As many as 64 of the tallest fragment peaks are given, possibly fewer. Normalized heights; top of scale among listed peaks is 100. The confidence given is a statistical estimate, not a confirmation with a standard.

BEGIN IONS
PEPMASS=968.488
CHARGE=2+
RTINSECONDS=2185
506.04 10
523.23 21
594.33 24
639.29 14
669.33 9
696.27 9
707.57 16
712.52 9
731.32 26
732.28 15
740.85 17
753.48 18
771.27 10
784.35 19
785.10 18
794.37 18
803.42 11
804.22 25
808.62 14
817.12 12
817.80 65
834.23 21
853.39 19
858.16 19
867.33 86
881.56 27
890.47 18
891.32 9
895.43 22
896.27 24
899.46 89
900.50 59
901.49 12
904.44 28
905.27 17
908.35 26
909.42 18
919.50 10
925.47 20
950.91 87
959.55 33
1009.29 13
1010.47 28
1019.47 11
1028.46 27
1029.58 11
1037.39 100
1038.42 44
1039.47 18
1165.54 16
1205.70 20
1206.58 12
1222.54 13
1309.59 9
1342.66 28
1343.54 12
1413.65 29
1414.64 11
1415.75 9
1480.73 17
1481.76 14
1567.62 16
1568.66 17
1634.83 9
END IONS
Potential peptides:
- VGLVSGGGSGHEPAHAGYVGK, 0.99
PTMs: none
Intensity explained: 65%
Bonds covered: 13 of 20
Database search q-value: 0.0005
Protein match: phosphoenolpyruvate--glycerone phosphotransferase (HNR31_002858, A0A7V9Z8K9)
Position in protein: 47-67
Organism: Thermaerobacillus caldiproteolyticus
Neutral mass: 1934.961 Da
Residues the ladder does not order: V1-V4, P13-A14, G17-Y18, G20-K21
Annotated peaks: 523.23 is y5; 594.33 is y6; 731.32 is y7; 899.46 is y9; 1028.46 is y10; 1165.54 is y11; 1222.54 is y12; 1309.59 is y13; 712.52 is y15 2+; 1480.73 is y16; 740.85 is y16 2+; 1567.62 is y17; 771.27 is b10; 908.35 is b11; 1037.39 is b12; 1205.70 is b14; 1342.66 is b15; 1413.65 is b16; 817.80 is b18 2+; 867.33 is b19 2+; 1010.47 is y10-H2O; 696.27 is b9-H2O; 1019.47 is b12-H2O; 784.35 is y8-H2O or y17 2+; 890.47 is y19 2+ or b11-H2O; 959.55 is precursor-H2O 2+; 732.28 is y7 isotope; 900.50 is y9 isotope; 909.42 is b11 isotope; 1029.58 is y10 isotope; 1038.42 is b12 isotope; 1206.58 is b14 isotope; 1343.54 is b15 isotope; 1414.64 is b16 isotope; 1481.76 is y16 isotope; 1568.66 is y17 isotope

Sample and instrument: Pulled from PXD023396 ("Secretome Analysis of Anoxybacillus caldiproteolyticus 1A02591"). Taxon: Thermaerobacillus caldiproteolyticus. Conditions of this sample: strain: 1A02591; material: culture supernatant (secretome); medium: casein medium (0.3% casein, 0.2% yeast extract, artificial seawater, pH 7.5); time: 12 h growth at 55°C; extract: TCA/acetone precipitated proteins, trypsin digest; genome: JAEILW000000000. Digested with trypsin. Setup: LTQ Orbitrap Elite, CID. The fragment scans are low resolution (about ±0.5 m/z).